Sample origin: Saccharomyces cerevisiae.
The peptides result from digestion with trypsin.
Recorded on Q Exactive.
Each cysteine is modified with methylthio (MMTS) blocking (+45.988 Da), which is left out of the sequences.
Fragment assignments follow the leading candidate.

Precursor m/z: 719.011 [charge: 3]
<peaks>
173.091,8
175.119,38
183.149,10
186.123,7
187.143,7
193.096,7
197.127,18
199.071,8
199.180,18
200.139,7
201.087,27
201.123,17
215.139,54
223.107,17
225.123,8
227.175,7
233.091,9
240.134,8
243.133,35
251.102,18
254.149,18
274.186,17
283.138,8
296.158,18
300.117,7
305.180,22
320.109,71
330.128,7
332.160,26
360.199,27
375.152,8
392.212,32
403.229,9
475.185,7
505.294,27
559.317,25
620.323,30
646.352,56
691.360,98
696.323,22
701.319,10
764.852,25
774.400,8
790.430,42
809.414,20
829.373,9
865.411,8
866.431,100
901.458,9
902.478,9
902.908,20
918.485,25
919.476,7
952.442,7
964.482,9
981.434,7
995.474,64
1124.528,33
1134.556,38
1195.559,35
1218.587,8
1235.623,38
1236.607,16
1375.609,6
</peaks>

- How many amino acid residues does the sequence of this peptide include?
  21 residues.

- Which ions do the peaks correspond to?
  305.180 -> y3; 392.212 -> y4; 505.294 -> y5; 620.323 -> y6; 691.360 -> y7; 790.430 -> y8; 918.485 -> y9; 1134.556 -> y11; 1235.623 -> y12; 320.109 -> b3; 200.139 -> y2-H2O; 201.123 -> y2-NH3; 901.458 -> y9-NH3; 1218.587 -> y12-NH3; 375.152 -> SETG internal

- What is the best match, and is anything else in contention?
  GCIISETGITSEQVADISSAK
Confidence: secure, 99%

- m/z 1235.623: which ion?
  m/z: 1235.623 | Ion: y12 | Description: the last 12 residues (TSEQVADISSAK), charge 1+

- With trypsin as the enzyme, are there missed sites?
  Missed sites: 0.